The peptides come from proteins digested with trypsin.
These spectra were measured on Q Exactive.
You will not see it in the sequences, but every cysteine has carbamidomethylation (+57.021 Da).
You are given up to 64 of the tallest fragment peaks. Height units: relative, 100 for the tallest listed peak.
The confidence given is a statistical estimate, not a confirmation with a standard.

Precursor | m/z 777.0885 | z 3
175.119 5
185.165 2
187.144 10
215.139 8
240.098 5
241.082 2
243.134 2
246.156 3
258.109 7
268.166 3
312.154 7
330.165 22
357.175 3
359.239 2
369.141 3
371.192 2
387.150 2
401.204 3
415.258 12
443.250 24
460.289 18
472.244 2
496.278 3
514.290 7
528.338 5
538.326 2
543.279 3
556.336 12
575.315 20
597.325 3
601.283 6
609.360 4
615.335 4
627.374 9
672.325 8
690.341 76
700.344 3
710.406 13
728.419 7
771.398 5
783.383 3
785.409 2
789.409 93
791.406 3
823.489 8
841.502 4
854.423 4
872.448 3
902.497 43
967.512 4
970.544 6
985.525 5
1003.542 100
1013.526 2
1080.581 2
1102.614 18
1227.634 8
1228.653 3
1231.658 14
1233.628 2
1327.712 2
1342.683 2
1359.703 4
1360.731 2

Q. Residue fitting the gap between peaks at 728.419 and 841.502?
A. Observed 113.083, residue mass 113.084, matched to leucine or isoleucine (L/I).

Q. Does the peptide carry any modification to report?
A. Modifications to report: none.

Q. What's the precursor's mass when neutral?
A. It comes to 2328.244 Da, via (m/z − 1.00728) × 3.

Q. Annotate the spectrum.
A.
175.12 y1
246.16 y2
359.24 y3
460.29 y4
575.32 y5
690.34 y6
789.41 y7
902.50 y8
1003.54 y9
1102.61 y10
1231.66 y11
1359.70 y12
215.14 b2
330.17 b3
443.25 b4
556.34 b5
627.37 b6
728.42 b7
841.50 b8
970.54 b9
672.33 y6-H2O
985.53 y9-H2O
1342.68 y12-NH3
312.15 b3-H2O
538.33 b5-H2O
609.36 b6-H2O
710.41 b7-H2O
823.49 b8-H2O
187.14 a2
415.26 a4
528.34 a5
240.10 EQ-H2O internal
243.13 LE internal
258.11 EQ internal
357.18 QEV internal
369.14 EQE-H2O internal
371.19 LEQ internal
387.15 EQE internal
401.20 DTLA internal
472.24 TLEQ internal

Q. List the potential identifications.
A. LTDLIATLEQEVTLVDDTLAR (confidence 0.99)

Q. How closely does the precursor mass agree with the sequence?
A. From the calculated m/z, 777.0881, an error of +0.5 ppm follows.